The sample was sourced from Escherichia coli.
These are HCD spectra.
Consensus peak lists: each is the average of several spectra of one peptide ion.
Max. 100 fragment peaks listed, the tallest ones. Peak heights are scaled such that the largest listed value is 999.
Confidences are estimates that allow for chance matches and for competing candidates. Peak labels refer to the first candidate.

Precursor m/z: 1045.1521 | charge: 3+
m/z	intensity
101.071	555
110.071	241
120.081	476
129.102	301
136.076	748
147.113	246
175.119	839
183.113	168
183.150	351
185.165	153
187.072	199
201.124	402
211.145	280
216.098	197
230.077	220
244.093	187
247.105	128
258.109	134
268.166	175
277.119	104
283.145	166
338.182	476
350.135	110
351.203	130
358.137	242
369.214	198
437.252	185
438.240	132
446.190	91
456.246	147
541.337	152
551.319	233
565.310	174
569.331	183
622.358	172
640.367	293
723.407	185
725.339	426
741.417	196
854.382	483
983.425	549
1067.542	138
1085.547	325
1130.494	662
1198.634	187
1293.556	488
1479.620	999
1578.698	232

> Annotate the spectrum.
175.12 = y1, 338.18 = y2, 437.25 = y3, 565.31 = y4, 725.34 = y5, 854.38 = y6, 983.43 = y7, 1130.49 = y8, 1293.56 = y9, 1479.62 = y11, 1578.70 = y12, 211.15 = b2, 268.17 = b3, 369.21 = b4, 456.25 = b5, 569.33 = b6, 640.37 = b7, 741.42 = b8, 1085.55 = b11, 1198.63 = b12, 351.20 = b4-H2O, 438.24 = b5-H2O, 551.32 = b6-H2O, 622.36 = b7-H2O, 723.41 = b8-H2O, 1067.54 = b11-H2O, 183.15 = a2, 541.34 = a6, 183.11 = int(SL-H2O), 187.07 = int(GE), 201.12 = int(SL), 216.10 = int(SQ), 230.08 = int(ND), 244.09 = int(DQ), 258.11 = int(QE), 277.12 = int(FE), 350.14 = int(GEY), 358.14 = int(NDQ), 446.19 = int(TSQE), 101.07 = imm(Q), 120.08 = imm(F), 136.08 = imm(Y)

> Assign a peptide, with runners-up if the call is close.
1. PLGTSLATSQEINDQVGEYFEEC(+57.02)QVYR, probability 99%